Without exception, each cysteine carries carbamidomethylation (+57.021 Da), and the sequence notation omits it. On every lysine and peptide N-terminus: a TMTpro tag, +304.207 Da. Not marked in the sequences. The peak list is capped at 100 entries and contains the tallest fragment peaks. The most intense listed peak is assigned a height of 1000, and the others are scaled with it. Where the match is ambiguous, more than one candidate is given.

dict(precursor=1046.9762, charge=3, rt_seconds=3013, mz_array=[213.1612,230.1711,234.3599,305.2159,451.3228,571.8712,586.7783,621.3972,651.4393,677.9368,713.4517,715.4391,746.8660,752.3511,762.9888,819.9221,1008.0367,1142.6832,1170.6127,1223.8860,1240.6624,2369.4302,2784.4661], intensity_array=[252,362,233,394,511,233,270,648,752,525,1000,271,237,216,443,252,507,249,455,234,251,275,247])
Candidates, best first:
1. IYKEVIAVQGPPDGTVLVSIK (0.90)
PTMs: only the fixed ones; Error: +5.8 ppm; Matched intensity: 54%; Measured neutral mass: 3137.907 Da; Order not fixed by the main ion series: I1-V5, Q9-G10, P11-V18, S19-I20
Peak labels: internal VI = 213.16, intact tag = 305.22, y1+ = 451.32, b5++ = 621.40, y3+ = 651.44, b6++ = 677.94, b7++ = 713.45, y11++ = 715.44, b8++ = 762.99

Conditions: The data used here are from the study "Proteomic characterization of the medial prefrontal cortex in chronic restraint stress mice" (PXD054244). Biological source: Mus musculus. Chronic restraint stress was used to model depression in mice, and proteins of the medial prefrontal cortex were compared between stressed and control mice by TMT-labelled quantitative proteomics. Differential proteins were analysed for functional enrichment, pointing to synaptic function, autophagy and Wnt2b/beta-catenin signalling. Conditions of this sample: material: medial prefrontal cortex. The sample was digested using trypsin. The spectra were recorded on Orbitrap Fusion Lumos.